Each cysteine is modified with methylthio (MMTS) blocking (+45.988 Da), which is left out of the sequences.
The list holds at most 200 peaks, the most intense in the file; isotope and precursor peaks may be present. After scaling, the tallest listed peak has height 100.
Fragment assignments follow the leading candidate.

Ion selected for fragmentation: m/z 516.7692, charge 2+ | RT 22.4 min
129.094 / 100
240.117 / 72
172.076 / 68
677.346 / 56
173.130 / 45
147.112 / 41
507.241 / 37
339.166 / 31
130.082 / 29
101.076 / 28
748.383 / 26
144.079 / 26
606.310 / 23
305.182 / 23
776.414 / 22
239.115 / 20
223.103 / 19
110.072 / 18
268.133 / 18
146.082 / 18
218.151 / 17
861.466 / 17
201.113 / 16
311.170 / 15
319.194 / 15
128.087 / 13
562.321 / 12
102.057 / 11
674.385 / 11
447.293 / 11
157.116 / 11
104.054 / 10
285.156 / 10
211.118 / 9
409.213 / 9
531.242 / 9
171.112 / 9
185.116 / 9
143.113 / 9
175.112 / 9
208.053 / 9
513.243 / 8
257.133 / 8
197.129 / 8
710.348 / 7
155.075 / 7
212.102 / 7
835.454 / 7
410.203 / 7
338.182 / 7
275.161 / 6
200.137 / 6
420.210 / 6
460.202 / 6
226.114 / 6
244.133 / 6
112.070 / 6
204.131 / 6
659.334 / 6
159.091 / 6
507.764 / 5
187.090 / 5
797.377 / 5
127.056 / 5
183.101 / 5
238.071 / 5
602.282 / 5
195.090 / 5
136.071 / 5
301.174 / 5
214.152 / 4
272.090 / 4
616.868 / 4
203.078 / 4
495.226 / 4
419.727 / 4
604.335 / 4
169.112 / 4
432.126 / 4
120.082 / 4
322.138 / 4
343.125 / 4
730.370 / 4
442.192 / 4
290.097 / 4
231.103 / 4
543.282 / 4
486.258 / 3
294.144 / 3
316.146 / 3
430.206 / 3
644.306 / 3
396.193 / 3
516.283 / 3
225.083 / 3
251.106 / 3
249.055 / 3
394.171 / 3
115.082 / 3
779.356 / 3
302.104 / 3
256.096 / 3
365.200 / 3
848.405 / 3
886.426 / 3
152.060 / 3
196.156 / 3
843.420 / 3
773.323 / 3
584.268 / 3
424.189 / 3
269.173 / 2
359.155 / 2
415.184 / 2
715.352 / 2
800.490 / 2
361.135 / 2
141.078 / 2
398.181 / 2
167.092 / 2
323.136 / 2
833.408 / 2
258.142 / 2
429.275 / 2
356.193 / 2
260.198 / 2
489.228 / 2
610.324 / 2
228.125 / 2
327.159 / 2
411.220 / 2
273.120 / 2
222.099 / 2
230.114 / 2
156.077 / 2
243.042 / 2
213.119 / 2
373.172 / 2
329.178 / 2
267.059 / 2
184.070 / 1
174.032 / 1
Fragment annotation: 147.11 is y1; 218.15 is y2; 305.18 is y3; 420.21 is y4; 507.24 is y5; 606.31 is y6; 677.35 is y7; 776.41 is y8; 356.19 is b3; 886.43 is b9; 489.23 is y5-H2O; 659.33 is y7-H2O; 239.12 is b2-H2O; 338.18 is b3-H2O; 339.17 is b3-NH3; 410.20 is b4-NH3; 710.35 is b7-H2O; 797.38 is b8-H2O; 507.76 is p-H2O 2+; 258.14 is AVS internal; 272.09 is SDS-H2O internal; 290.10 is SDS internal; 361.14 is SDSA internal; 373.17 is AVSD internal
Assignment: QQVAVSDSAK - 99%
Bond coverage: 8 of 9 | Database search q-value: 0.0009 | Residues the ladder does not order: none

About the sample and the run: This one is from Solanum tuberosum. Experimental condition: material: tuber tissue. The digestion used trypsin. Tandem mass spectra were obtained on Q Exactive.